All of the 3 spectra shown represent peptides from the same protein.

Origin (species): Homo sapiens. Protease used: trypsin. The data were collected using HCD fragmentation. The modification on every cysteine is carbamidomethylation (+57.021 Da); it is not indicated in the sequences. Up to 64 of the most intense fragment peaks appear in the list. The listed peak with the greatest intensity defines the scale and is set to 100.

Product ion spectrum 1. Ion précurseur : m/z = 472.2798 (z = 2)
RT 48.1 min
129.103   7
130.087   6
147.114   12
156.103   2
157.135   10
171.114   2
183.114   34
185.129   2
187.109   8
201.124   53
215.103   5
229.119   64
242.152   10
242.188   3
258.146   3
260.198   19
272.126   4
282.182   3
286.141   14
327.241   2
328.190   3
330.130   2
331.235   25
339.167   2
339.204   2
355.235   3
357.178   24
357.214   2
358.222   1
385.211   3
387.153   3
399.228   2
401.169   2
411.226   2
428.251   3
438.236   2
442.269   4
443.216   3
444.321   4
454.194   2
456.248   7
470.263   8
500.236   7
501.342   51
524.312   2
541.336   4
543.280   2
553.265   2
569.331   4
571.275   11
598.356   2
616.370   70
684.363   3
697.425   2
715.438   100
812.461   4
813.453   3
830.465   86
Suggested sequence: LDVN(+0.98)GLALK
Match confidence: 99%
Peak assignments:
129.103   7 = y1-H2O
130.087   6 = y1-NH3
147.114   12 = y1
156.103   2 = ?
157.135   10 = internal-LA-CO
171.114   2 = internal-GL
183.114   34 = ?
185.129   2 = internal-LA
187.109   8 = internal-DV-CO
201.124   53 = a2
215.103   5 = internal-DV
229.119   64 = b2
242.152   10 = internal-GLA
242.188   3 = y2-H2O
258.146   3 = ?
260.198   19 = y2
272.126   4 = internal-VN(+0.98)G
282.182   3 = ?
286.141   14 = internal-N(+0.98)GL
327.241   2 = ?
328.190   3 = b3
330.130   2 = internal-DVN(+0.98)
331.235   25 = y3
339.167   2 = ?
339.204   2 = ?
355.235   3 = internal-GLAL
357.178   24 = internal-N(+0.98)GLA
357.214   2 = ?
358.222   1 = y7²⁺
385.211   3 = internal-VN(+0.98)GL
387.153   3 = internal-DVN(+0.98)G
399.228   2 = ?
401.169   2 = ?
411.226   2 = ?
428.251   3 = ?
438.236   2 = ?
442.269   4 = ?
443.216   3 = b4
444.321   4 = y4
454.194   2 = ?
456.248   7 = ?
470.263   8 = ?
500.236   7 = b5
501.342   51 = y5
524.312   2 = ?
541.336   4 = ?
543.280   2 = ?
553.265   2 = ?
569.331   4 = ?
571.275   11 = ?
598.356   2 = ?
616.370   70 = y6
684.363   3 = b7
697.425   2 = ?
715.438   100 = y7
812.461   4 = y8-H2O
813.453   3 = ?
830.465   86 = y8

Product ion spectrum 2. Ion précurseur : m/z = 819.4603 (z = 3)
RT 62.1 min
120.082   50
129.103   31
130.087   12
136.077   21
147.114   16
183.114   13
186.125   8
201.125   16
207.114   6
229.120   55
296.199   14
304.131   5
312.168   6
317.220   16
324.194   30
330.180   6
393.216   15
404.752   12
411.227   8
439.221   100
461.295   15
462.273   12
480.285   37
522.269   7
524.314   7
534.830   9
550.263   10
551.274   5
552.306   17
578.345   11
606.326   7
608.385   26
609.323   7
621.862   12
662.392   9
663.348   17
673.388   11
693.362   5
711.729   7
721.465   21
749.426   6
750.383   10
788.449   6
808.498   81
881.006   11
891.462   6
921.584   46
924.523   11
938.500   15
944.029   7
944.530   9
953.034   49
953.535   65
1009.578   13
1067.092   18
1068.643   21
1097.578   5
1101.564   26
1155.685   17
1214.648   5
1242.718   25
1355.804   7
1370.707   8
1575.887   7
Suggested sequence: (-17.03)-QVIDLGSGKGYLSSFLSLKYGLK
Match confidence: 99%
Peak assignments:
120.082   50 = imm. F
129.103   31 = y1-H2O
130.087   12 = y1-NH3
136.077   21 = imm. Y
147.114   16 = y1
183.114   13 = a2
186.125   8 = internal-GK
201.125   16 = internal-LS
207.114   6 = ?
229.120   55 = internal-ID
296.199   14 = a3
304.131   5 = ?
312.168   6 = ?
317.220   16 = y3
324.194   30 = b3
330.180   6 = internal-GSGK
393.216   15 = ?
404.752   12 = y7²⁺
411.227   8 = a4
439.221   100 = b4
461.295   15 = y8²⁺
462.273   12 = y4-H2O
480.285   37 = y4
522.269   7 = ?
524.314   7 = a5
534.830   9 = y9²⁺
550.263   10 = ?
551.274   5 = ?
552.306   17 = b5
578.345   11 = y10²⁺
606.326   7 = ?
608.385   26 = y5
609.323   7 = b6
621.862   12 = y11²⁺
662.392   9 = ?
663.348   17 = ?
673.388   11 = ?
693.362   5 = ?
711.729   7 = y20³⁺
721.465   21 = y6
749.426   6 = y21³⁺
750.383   10 = ?
788.449   6 = y14²⁺
808.498   81 = y7
881.006   11 = y16²⁺
891.462   6 = ?
921.584   46 = y8
924.523   11 = y17²⁺
938.500   15 = b10
944.029   7 = y18-H2O²⁺
944.530   9 = y18-H2O²⁺ 13C
953.034   49 = y18²⁺
953.535   65 = y18²⁺ 13C
1009.578   13 = y19²⁺
1067.092   18 = y20²⁺
1068.643   21 = y9
1097.578   5 = ?
1101.564   26 = b11
1155.685   17 = y10
1214.648   5 = b12
1242.718   25 = y11
1355.804   7 = y12
1370.707   8 = b14-H2O
1575.887   7 = y14

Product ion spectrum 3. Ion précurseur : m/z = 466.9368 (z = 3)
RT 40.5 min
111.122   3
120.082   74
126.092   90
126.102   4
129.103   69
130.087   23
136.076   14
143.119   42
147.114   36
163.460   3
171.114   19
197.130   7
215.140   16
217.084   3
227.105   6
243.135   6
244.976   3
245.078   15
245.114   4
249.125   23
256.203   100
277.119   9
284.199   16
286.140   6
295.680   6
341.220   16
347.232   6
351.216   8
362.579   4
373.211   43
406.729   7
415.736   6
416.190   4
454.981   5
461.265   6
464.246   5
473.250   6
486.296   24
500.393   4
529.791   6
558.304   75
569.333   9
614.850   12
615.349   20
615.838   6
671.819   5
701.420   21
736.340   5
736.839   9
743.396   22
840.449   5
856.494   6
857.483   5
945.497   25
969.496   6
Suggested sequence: (+42.01)-KLGLDESKLPEK
Match confidence: 99%
Peak assignments:
111.122   3 = ?
120.082   74 = ?
126.092   90 = ?
126.102   4 = ?
129.103   69 = y1-H2O
130.087   23 = y1-NH3
136.076   14 = ?
143.119   42 = a1
147.114   36 = y1
163.460   3 = ?
171.114   19 = b1
197.130   7 = ?
215.140   16 = ?
217.084   3 = internal-ES
227.105   6 = internal-PE
243.135   6 = ?
244.976   3 = ?
245.078   15 = internal-DE
245.114   4 = ?
249.125   23 = ?
256.203   100 = a2
277.119   9 = ?
284.199   16 = b2
286.140   6 = internal-GLD
295.680   6 = ?
341.220   16 = b3
347.232   6 = ?
351.216   8 = y6²⁺
362.579   4 = ?
373.211   43 = y3
406.729   7 = y7-H2O²⁺
415.736   6 = y7²⁺
416.190   4 = ?
454.981   5 = ?
461.265   6 = precursor-NH3³⁺
464.246   5 = y8-H2O²⁺
473.250   6 = y8²⁺
486.296   24 = y4
500.393   4 = ?
529.791   6 = y9²⁺
558.304   75 = y10²⁺
569.333   9 = b5
614.850   12 = y11²⁺
615.349   20 = ?
615.838   6 = ?
671.819   5 = ?
701.420   21 = y6
736.340   5 = ?
736.839   9 = ?
743.396   22 = ?
840.449   5 = ?
856.494   6 = ?
857.483   5 = ?
945.497   25 = y8
969.496   6 = ?

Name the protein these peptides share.
Probable methyltransferase-like protein 25 (METTL25, Q8N6Q8).

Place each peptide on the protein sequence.
QVIDLGSGKGYLSSFLSLKYGLK (177-199), LDVNGLALK (233-241), KLGLDESKLPEK (517-528).

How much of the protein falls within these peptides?
The coverage comes to 44 of 603 residues, or 7%.